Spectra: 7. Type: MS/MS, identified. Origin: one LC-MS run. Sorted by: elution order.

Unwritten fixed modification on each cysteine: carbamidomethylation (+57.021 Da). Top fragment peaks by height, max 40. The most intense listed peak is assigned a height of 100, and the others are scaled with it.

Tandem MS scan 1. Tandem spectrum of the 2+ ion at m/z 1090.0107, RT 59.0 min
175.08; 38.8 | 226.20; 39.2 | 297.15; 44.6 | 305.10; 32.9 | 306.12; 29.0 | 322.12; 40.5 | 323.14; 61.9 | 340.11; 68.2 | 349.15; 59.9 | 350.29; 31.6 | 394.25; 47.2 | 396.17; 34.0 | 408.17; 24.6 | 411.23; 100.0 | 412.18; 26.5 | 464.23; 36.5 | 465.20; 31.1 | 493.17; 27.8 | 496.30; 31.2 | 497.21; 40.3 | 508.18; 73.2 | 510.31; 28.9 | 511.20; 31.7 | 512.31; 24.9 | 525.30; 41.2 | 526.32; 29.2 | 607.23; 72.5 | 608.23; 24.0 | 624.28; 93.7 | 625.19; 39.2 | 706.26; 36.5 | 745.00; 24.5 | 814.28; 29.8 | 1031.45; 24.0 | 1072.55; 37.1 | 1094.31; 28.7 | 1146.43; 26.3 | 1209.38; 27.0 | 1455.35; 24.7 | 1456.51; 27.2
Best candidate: NPQANVVFVDESPM[Oxidation]AVDSSR selected as M+1, firm
What each peak is: 175.08 [y1] | 349.15 [y3] | 464.23 [y4] | 1094.31 [y10] | 1209.38 [y11] | 340.11 [b3] | 411.23 [b4] | 525.30 [b5] | 624.28 [b6] | 322.12 [b3-18] | 323.14 [b3-17] | 508.18 [b5-17] | 607.23 [b6-17] | 706.26 [b7-17] | 497.21 [a5] | 412.18 [b4 isotope] | 608.23 [b6-17 isotope] | 625.19 [b6 isotope]

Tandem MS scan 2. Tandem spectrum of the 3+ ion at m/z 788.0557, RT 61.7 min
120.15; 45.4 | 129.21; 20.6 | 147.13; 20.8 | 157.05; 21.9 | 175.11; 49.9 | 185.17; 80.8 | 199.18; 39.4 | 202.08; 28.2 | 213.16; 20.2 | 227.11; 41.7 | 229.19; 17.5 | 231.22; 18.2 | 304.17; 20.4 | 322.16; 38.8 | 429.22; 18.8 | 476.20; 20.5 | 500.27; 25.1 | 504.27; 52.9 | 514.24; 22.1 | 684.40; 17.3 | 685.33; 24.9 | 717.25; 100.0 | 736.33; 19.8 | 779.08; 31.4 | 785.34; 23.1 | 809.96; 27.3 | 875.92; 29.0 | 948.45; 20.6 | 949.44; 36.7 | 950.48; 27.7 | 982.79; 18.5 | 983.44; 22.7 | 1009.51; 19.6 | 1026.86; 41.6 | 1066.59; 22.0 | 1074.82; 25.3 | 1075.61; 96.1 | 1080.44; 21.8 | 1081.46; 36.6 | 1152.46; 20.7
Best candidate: LVPSSQMFHRPTPMTEAEFR selected as M+1, good
What each peak is: 175.11 [y1] | 322.16 [y2] | 1081.46 [y9] | 736.33 [y12^2+] | 809.96 [y13^2+] | 983.44 [y16^2+] | 1026.86 [y17^2+] | 1074.82 [y18^2+] | 717.25 [y18^3+] | 213.16 [b2] | 199.18 [b4^2+] | 514.24 [b9^2+] | 157.05 [y1-18] | 304.17 [y2-18] | 1009.51 [b9-18] | 185.17 [a2] | 120.15 [immonium F]

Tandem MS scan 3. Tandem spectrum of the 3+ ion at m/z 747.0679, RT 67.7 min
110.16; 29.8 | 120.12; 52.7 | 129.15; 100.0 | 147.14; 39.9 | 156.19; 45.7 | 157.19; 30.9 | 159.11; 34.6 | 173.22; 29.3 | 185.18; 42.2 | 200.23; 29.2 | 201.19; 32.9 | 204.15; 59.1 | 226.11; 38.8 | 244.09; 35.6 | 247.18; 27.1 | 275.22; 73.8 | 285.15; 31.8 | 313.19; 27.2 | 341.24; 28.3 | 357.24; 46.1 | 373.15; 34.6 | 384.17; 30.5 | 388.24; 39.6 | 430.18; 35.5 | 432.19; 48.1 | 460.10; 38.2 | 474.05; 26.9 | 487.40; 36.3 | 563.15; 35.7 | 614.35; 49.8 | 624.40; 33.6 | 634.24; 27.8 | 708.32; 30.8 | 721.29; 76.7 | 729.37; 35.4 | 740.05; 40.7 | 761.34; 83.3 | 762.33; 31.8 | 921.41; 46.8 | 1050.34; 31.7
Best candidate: KLN[Deamidated]SAVFPSAQGGPLM[Oxidation]HVIAGK, good
What each peak is: 147.14 [y1] | 204.15 [y2] | 275.22 [y3] | 388.24 [y4] | 487.40 [y5] | 624.40 [y6] | 313.19 [y6^2+] | 740.05 [y15^2+] | 357.24 [b3] | 614.35 [b6] | 761.34 [b7] | 129.15 [y1-18] | 110.16 [immonium H] | 120.12 [immonium F] | 762.33 [b7 isotope]

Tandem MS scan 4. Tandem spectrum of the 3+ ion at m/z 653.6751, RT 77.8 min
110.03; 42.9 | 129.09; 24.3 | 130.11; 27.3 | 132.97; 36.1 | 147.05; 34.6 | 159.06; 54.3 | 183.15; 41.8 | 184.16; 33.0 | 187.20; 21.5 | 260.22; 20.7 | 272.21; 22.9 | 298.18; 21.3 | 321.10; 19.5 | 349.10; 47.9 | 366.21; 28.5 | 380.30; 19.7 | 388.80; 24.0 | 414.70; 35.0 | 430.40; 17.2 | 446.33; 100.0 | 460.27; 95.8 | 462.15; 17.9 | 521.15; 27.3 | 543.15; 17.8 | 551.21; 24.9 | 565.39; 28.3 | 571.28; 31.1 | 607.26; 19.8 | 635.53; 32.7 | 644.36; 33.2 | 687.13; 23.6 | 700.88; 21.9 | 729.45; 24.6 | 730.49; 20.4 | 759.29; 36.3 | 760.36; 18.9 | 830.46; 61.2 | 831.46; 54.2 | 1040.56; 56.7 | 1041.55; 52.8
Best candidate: [Delta:H(2)C(2)]-NAHICHCPITGLIWIK, good
What each peak is: 147.05 [y1] | 260.22 [y2] | 446.33 [y3] | 729.45 [y6] | 830.46 [y7] | 1040.56 [y9] | 521.15 [y9^2+] | 349.10 [b3] | 462.15 [b4] | 759.29 [b6] | 380.30 [b6^2+] | 460.27 [b7^2+] | 565.39 [b9^2+] | 644.36 [b11^2+] | 700.88 [b12^2+] | 129.09 [y1-18] | 130.11 [y1-17] | 321.10 [a3] | 110.03 [immonium H] | 159.06 [immonium W] | 760.36 [b6 isotope]

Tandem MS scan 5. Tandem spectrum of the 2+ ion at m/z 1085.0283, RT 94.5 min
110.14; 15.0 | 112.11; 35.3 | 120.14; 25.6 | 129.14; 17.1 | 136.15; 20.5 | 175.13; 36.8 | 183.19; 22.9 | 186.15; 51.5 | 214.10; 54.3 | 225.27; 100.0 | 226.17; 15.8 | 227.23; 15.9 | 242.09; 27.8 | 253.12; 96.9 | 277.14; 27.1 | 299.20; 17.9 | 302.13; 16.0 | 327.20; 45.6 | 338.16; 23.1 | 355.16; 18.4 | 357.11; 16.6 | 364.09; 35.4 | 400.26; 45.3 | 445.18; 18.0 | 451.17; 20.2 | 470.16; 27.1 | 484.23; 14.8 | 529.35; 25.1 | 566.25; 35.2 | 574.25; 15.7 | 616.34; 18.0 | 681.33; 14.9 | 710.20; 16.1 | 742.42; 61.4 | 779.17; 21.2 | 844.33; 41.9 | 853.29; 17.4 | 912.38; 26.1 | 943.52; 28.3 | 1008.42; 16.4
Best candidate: [Delta:H(2)C(2)]-LLFESPEQQQVYDDIYR, good
What each peak is: 175.13 [y1] | 338.16 [y2] | 451.17 [y3] | 566.25 [y4] | 681.33 [y5] | 844.33 [y6] | 943.52 [y7] | 253.12 [b2] | 400.26 [b3] | 529.35 [b4] | 616.34 [b5] | 112.11 [a1] | 225.27 [a2] | 120.14 [immonium F] | 136.15 [immonium Y]

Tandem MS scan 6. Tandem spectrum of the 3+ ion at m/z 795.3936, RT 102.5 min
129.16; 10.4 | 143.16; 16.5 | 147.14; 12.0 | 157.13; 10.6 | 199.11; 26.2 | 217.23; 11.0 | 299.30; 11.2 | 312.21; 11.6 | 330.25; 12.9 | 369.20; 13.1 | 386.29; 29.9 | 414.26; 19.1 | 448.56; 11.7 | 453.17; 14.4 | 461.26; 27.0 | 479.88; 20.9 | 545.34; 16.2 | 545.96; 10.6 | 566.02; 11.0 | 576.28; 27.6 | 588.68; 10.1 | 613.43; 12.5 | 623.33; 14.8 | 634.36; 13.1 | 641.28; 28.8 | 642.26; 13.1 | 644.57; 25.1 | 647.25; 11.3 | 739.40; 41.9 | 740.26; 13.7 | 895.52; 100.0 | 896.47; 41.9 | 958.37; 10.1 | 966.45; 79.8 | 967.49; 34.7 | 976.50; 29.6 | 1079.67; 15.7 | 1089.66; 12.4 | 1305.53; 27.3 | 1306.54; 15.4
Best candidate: AGN[Deamidated]GLGGLSTM[Oxidation]LSEIAVGYDNSLK, good
What each peak is: 147.14 [y1] | 461.26 [y4] | 576.28 [y5] | 739.40 [y6] | 895.52 [y8] | 966.45 [y9] | 1079.67 [y10] | 129.16 [b2] | 414.26 [b5] | 641.28 [b8] | 976.50 [b11] | 1089.66 [b12] | 545.34 [b12^2+] | 588.68 [b13^2+] | 1305.53 [b14] | 330.25 [y3-17] | 453.17 [b6-18] | 623.33 [b8-18] | 958.37 [b11-18] | 644.57 [b14-18^2+] | 642.26 [b8 isotope] | 740.26 [y6 isotope] | 896.47 [y8 isotope] | 967.49 [y9 isotope] | 1306.54 [b14 isotope]

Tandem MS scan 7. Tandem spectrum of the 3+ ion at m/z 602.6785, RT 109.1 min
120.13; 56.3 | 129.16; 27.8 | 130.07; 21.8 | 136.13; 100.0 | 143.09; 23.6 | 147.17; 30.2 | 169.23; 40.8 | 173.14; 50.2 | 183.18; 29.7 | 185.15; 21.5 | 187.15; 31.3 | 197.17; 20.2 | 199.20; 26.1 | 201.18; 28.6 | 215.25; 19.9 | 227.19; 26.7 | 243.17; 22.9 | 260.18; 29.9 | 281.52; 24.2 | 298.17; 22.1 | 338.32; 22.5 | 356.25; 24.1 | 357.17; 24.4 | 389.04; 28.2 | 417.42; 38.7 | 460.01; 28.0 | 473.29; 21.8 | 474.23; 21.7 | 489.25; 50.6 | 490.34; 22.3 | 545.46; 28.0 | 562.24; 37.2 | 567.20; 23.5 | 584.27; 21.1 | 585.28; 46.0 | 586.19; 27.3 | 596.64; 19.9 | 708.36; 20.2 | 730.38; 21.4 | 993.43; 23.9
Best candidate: PVDLHITGLEQLGATIK selected as M+1, good
What each peak is: 147.17 [y1] | 260.18 [y2] | 489.25 [y5] | 730.38 [y7] | 197.17 [b2] | 562.24 [b5] | 338.32 [b6^2+] | 389.04 [b7^2+] | 417.42 [b8^2+] | 129.16 [y1-18] | 243.17 [y2-17] | 584.27 [y6-18] | 585.28 [y6-17] | 169.23 [a2] | 596.64 [p-18^3+] | 490.34 [y5 isotope]

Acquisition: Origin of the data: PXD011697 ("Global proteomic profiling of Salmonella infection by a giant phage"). The sample comes from Salmonella phage SPN3US. Conditions of this sample: material: cells; medium: M9CA medium with glucose. Digestion was done with trypsin. Tandem mass spectra were obtained on Orbitrap Fusion Lumos. Expect fragment mass errors of up to 0.5 m/z.